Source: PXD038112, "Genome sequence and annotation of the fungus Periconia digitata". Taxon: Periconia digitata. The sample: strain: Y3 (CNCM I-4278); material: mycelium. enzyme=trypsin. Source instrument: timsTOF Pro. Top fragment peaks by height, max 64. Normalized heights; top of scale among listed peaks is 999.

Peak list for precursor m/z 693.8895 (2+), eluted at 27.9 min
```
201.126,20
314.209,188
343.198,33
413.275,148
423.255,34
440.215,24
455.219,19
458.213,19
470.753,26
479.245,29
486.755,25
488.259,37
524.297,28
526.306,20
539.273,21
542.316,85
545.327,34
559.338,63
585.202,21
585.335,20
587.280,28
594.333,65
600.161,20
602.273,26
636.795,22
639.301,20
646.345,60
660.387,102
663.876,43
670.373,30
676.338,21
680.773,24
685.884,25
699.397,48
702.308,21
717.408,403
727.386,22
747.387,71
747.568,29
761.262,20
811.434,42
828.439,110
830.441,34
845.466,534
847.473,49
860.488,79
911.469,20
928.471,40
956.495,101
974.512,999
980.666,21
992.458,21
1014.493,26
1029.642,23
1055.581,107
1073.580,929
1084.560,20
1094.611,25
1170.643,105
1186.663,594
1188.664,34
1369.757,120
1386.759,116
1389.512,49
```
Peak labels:
y5: 559.338
y6: 660.387
y7: 717.408
y8: 845.466
y9: 974.512
y10: 1073.580
y11: 1186.663
b2: 201.126
b3: 314.209
b4: 413.275
b5: 542.316
b6: 670.373
b7: 727.386
b8: 828.439
b10: 1014.493
y7-18: 699.397
y9-18: 956.495
y9-17^2: 479.245
y10-18: 1055.581
b5-18: 524.297
Ranking:
1) SIIVEQGTGELIK - 0.99
Modifications: none | Monoisotopic mass: 1385.7766 Da | Error: -8.8 ppm | Cleavages seen: 8 of 12 | Source protein: CCR4-Not complex 3'-5'-exoribonuclease subunit Ccr4 (PDIGIT_LOCUS12141, A0A9W4XPL4) | Taxon: Periconia digitata | Neutral mass: 1385.764 Da | Order taken from the database: S1-I2, G9-E10, L11-K13